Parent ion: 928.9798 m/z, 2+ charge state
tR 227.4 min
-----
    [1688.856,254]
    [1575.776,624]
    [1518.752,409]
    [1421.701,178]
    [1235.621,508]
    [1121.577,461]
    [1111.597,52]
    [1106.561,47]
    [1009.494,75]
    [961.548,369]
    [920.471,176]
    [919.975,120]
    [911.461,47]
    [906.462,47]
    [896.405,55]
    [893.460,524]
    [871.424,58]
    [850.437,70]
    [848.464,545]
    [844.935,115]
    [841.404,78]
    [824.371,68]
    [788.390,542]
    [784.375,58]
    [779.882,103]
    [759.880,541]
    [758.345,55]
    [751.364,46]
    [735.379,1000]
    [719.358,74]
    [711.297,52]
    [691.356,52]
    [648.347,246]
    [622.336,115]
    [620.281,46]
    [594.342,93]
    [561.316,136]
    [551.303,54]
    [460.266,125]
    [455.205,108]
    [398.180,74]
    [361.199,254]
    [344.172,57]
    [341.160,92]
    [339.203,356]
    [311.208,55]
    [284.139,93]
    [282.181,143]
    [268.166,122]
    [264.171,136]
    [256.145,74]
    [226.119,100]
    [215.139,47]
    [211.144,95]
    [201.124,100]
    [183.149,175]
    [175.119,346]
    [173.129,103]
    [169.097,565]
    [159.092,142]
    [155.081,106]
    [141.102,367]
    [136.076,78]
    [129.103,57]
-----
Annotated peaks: 175.119: y1 +R, 361.199: y2 +W, 460.266: y3 +V, 561.316: y4 +T, 648.347: y5 +S, 735.379: y6 +S, 848.464: y7 +I, 961.548: y8 +L, 1121.577: y9 +C[Carbamidomethyl], 1235.621: y10 +N, 1421.701: y11 +W, 1518.752: y12 +P, 759.880: y12++, 1575.776: y13 +G, 788.390: y13++, 1688.856: y14 +I, 844.935: y14++, 893.460: y15++ +P, 169.097: b2 +AP, 282.181: b3 +I, 339.203: b4 +G, 622.336: b6 +PW, 896.405: b8 +NC[Carbamidomethyl], 1009.494: b9 +L, 344.172: y2-NH3, 751.364: y12-NH3++, 779.882: y13-NH3++, 264.171: b3-H2O, 719.358: b7-NH3, 141.102: a2, 311.208: a4, 594.342: a6, 919.975: precursor-H2O++, 920.471: precursor-NH3++, 155.081: internal GP, 173.129: internal IS-CO, 183.149: internal PI-CO, 201.124: internal IS, 211.144: internal PI, 256.145: internal PW-CO, 268.166: internal PIG, 284.139: internal PW, 341.160: internal GPW, 398.180: internal PWN, 455.205: internal GPWN, 159.092: W immonium
Peptide matches:
#1 APIGPWNC[Carbamidomethyl]LISSTVWR (confidence 0.99)
Mods: carbamidomethylation on C8 | Monoisotopic mass: 1855.9403 Da | Explained intensity: 91% | Backbone bonds with an ion: 15 of 15

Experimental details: enzyme=trypsin. These are HCD spectra acquired on Q Exactive.